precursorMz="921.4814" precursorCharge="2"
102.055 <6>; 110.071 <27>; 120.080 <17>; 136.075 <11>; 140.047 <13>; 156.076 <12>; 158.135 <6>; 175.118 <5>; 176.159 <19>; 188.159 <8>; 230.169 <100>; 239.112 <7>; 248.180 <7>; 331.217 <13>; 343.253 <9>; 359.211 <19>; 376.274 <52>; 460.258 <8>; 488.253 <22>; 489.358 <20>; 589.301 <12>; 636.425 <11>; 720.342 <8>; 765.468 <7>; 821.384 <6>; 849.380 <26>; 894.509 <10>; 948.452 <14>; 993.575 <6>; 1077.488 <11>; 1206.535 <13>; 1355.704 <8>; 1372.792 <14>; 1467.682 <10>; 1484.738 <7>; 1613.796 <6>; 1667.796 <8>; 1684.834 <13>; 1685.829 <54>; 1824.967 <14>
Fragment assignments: cleaved tag (230.169), y1 (376.274), b5 (849.380), b2 (488.253), y2 (489.358), b1 (359.211), immonium F (120.080), b6 (948.452), b8 (1206.535), a1 (331.217), b3 (589.301), y3 (636.425), b7 (1077.488), y5 (894.509), a2 (460.258), b4 (720.342), y4 (765.468), a5 (821.384), y6 (993.575), immonium E (102.055)
Hits: {"[+229.1629]-EETMEVEEFLK[+229.1629]": 0.99}
Modified residues: a TMT 6/10/11-plex tag on the N-terminus and a TMT 6/10/11-plex tag on K11
Theoretical neutral mass: 1840.9534 Da
Cleavages seen: 10 of 10
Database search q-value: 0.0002
From protein: non-specific protein-tyrosine kinase (NEMVEDRAFT_v1g87358, A7RN18)
Protein positions: 47-57
Measured neutral mass: 1840.948 Da

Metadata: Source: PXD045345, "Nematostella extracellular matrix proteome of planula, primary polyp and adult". Origin (species): Nematostella vectensis. The sample: material: decellularized mesoglea (extracellular matrix). The proteins had been digested by trypsin. Instrument: Q Exactive.